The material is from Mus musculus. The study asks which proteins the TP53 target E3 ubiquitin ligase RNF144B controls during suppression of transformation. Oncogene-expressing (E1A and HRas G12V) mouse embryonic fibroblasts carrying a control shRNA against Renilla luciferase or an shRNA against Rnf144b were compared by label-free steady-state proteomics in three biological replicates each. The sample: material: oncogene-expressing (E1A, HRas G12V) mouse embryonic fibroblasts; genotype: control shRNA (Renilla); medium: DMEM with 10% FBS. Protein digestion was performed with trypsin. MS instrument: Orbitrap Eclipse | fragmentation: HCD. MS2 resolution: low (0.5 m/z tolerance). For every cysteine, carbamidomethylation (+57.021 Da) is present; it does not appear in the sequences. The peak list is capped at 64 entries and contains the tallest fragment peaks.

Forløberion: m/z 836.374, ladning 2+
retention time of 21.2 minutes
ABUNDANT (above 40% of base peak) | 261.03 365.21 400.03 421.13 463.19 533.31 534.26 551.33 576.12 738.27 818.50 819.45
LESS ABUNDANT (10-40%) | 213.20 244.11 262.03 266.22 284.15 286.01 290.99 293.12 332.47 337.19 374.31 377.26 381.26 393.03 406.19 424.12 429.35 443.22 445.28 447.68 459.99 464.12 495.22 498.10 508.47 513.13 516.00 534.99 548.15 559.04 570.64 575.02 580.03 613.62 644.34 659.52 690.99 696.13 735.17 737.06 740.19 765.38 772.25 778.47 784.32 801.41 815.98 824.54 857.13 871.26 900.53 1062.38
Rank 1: [Gln->pyro-Glu]-QATASACQVQTGSDHK 90%
Modified residues: cyclisation to pyroglutamate on the N-terminus; Theoretical neutral mass: 1670.7318 Da; Bonds covered: 5 of 15; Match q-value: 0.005; Protein's organism: Mus musculus; Order not shown by the fragments: Q1-A4, S5-A6, C7-Q8, T11-K16
Fragment assignments: [(266.22, "b3-H2O+ or y2-H2O+"), (284.15, "y2+ or b3+"), (337.19, "b4-H2O+"), (381.26, "y3-H2O+"), (424.12, "b5-H2O+"), (495.22, "b6-H2O+"), (513.13, "b6+"), (644.34, "y6+"), (659.52, "y12++"), (772.25, "y7+"), (784.32, "b8-NH3+"), (801.41, "b8+"), (871.26, "y8+"), (900.53, "b9+")]